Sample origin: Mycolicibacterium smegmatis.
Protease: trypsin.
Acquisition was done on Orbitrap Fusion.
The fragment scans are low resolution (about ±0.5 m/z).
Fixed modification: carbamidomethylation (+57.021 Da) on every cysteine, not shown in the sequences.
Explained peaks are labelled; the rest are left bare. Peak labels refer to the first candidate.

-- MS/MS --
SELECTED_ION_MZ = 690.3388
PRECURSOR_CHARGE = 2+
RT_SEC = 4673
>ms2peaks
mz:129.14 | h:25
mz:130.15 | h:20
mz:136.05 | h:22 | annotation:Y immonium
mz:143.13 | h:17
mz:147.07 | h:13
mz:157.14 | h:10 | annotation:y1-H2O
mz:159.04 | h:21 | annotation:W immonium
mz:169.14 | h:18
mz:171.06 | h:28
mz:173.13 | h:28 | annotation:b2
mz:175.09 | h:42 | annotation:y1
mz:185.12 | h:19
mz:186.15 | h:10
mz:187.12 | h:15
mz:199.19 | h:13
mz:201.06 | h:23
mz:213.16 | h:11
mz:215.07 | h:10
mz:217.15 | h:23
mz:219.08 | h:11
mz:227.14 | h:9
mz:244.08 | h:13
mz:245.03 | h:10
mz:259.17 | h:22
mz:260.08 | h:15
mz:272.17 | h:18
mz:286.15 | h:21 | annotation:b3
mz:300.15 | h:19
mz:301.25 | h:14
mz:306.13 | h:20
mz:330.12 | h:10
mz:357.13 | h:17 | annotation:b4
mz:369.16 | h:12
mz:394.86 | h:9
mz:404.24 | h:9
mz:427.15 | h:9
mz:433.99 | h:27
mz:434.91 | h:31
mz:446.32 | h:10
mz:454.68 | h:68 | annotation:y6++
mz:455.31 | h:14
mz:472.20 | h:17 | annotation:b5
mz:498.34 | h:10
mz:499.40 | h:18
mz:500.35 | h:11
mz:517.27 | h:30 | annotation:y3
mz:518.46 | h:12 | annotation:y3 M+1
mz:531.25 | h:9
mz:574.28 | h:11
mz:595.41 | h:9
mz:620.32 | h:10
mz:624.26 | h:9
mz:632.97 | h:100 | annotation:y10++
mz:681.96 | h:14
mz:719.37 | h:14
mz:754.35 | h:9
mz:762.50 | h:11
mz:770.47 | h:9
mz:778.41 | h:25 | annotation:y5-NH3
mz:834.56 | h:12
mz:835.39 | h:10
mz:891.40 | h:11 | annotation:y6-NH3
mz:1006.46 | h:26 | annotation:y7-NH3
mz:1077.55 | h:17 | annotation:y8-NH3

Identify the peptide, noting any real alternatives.
DGLADIYDRWR
ID confidence: almost certain, 99%

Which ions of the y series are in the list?
y1, y3, y6 and y10.

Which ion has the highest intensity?
The signal at m/z 632.97 is annotated y10++: the last 10 residues (GLADIYDRWR), charge 2+.

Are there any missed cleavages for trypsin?
The number of missed sites is 1: after R9.

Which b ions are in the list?
b2, b3, b4 and b5.